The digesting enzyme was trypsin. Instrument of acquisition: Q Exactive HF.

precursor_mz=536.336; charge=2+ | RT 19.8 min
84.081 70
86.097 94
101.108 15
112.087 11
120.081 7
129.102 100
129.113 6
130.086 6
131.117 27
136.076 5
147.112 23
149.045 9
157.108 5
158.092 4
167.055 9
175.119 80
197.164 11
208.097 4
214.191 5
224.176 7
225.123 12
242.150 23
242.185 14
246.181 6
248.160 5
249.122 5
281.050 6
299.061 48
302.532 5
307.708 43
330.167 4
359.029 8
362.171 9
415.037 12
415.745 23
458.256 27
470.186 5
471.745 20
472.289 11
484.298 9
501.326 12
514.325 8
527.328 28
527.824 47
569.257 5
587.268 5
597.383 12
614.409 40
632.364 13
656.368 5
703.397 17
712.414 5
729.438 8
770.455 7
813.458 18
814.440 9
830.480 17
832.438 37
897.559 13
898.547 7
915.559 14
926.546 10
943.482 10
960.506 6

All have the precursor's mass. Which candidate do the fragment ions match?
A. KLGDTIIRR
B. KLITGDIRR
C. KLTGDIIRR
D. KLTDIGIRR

Choice D (KLTDIGIRR). Matched ions (b and y): 6 for A, 6 for B, 7 for C and 11 for D.

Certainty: almost certain
Fragment ions: 175.119 [y1], 501.326 [y4], 614.409 [y5], 307.708 [y5^2], 729.438 [y6], 830.480 [y7], 415.745 [y7^2], 472.289 [y8^2], 242.185 [b2], 458.256 [b4], 897.559 [b8], 157.108 [y1-H2O], 158.092 [y1-NH3], 484.298 [y4-NH3], 597.383 [y5-NH3], 712.414 [y6-NH3], 813.458 [y7-NH3], 926.546 [y8-NH3], 224.176 [b2-H2O], 101.108 [a1], 214.191 [a2], 527.328 [precursor-H2O^2], 527.824 [precursor-NH3^2], 330.167 [int(LTD)], 84.081 [imm K-NH3], 86.097 [imm L/I], 112.087 [imm R-NH3], 129.113 [imm R]